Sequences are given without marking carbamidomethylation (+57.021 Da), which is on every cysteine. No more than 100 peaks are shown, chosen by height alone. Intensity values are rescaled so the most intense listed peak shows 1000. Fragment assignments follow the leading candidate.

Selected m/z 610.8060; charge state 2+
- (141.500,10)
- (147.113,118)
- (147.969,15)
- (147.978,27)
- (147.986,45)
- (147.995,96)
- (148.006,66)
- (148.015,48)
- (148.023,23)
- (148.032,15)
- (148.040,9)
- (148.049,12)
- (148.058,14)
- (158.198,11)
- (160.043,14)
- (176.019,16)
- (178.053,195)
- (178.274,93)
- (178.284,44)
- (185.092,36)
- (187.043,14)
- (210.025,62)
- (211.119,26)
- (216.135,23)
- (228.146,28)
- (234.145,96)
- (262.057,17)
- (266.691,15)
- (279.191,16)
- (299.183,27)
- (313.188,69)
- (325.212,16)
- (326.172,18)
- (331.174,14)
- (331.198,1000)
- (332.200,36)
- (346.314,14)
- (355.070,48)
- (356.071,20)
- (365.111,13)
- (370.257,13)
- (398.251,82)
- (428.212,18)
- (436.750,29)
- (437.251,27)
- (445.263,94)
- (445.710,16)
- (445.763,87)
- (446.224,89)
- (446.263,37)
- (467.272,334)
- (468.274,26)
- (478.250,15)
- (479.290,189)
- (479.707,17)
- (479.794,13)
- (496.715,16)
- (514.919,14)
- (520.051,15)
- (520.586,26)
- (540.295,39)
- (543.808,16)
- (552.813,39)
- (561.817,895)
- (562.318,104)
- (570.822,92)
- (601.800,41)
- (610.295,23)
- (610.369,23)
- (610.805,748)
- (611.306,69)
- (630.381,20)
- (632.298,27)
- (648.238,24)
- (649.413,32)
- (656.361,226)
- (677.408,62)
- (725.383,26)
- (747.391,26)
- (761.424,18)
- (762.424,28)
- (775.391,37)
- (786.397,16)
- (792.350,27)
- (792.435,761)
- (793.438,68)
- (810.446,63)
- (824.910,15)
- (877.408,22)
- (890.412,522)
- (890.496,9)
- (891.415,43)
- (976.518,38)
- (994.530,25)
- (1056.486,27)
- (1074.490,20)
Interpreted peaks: y1 +K 147.113, y2 +S 234.145, y3 +P 331.198, y4 +D 446.224, y6 +PL 656.361, b2 +AR 228.146, b3 +A 299.183, b4 +V 398.251, b7 +S[Phospho]PL 775.391, b8 +D 890.412, b8²⁺ 445.710, b10 +PS 1074.490, y2-H2O 216.135, y3-H2O 313.188, y4-H2O 428.212, y7-H3PO4 725.383, b2-NH3 211.119, b5-H3PO4 467.272, b7-H3PO4 677.408, b8-H3PO4 792.435, b10-H3PO4 976.518, b10-H2O 1056.486, a4 370.257, a7 747.391, precursor-H3PO4²⁺ 561.817, precursor-H2O²⁺ 601.800, precursor²⁺ 610.805, int. PS 185.092, int. PLD 326.172, y3 M+1 332.200, b5-H3PO4 M+1 468.274, precursor-H3PO4²⁺ M+1 562.318, precursor²⁺ M+1 611.306, b8-H3PO4 M+1 793.438, b8 M+1 891.415
Rank 1: ARAVS[Phospho]PLDPSK [secure, 99%]
Calculated monoisotopic mass: 1219.5962 Da
Precursor error: +1.0 ppm
Share of listed intensity explained: 73%
Backbone bonds with an ion: 8 of 10
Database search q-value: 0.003
Protein match: AT-rich interactive domain-containing protein 5B (ARID5B, Q14865)
Position in protein: 1028-1038
Stretches of unproven order: A1-R2, P6-L7

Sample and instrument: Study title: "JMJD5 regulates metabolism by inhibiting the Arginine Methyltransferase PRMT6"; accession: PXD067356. Species listed for the study: Homo sapiens and Mus musculus. Conditions of this sample: genotype: JMJD5 wild type. Proteins were proteolysed with trypsin. Instrument: Orbitrap Fusion Lumos (fragmentation by HCD).